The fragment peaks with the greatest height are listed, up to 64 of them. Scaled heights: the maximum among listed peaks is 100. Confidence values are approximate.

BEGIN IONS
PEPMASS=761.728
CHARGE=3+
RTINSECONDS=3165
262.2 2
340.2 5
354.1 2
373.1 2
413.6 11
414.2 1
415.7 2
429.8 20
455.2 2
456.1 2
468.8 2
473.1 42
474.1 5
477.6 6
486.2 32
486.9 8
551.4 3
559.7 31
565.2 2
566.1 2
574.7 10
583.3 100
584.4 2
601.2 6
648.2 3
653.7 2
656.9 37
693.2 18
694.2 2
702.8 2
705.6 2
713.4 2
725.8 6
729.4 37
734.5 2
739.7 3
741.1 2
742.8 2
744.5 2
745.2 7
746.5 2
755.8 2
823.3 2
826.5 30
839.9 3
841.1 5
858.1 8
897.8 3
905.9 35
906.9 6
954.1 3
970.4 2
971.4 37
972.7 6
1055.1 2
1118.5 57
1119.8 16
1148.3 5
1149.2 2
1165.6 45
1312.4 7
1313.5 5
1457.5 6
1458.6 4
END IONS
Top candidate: (tmt)-EGSQNLLFPNQPQQPNSR
Confidence: very strong, 99%
Alternatives: none in contention
Modified residues: a TMT 6/10/11-plex tag on the N-terminus | Molecular formula: C95[13C]4H156N29[15N]O32 | Intensity explained: 76% | Cleavages seen: 8 of 17 | Source protein: Roundabout homolog 2 (Robo2, Q7TPD3) | Position in protein: 354-371 | Protein's organism: Mus musculus | Measured neutral mass: 2282.162 Da | Order not shown by the fragments: E1-N5, P9-N10, P12-Q13, P15-R18
Ions assigned: y10++ = 583.3, b8 = 1118.5, y10 = 1165.6, y4 = 473.1, y11++ = 656.9, y6 or b11++ = 729.4, b7 = 971.4, b14++ = 905.9, b8++ = 559.7, y7 = 826.5, b6++ = 429.8, y7++ = 413.6, y10-NH3++ or y10-H2O++ = 574.7, y11 = 1312.4, b5 = 745.2, y5 = 601.2, y8++ = 477.6, b11 = 1457.5, y4 13C = 474.1, y10-NH3 = 1148.3, y11 13C = 1313.5, b11 13C = 1458.6, y4-H2O = 455.2, y10-NH3 13C = 1149.2

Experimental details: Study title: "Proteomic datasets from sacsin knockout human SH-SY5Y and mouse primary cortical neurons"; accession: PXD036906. The sample was taken from Mus musculus. Digestion was done with trypsin. Spectra were acquired by CID fragmentation. The fragment scans are low resolution (about ±0.5 m/z).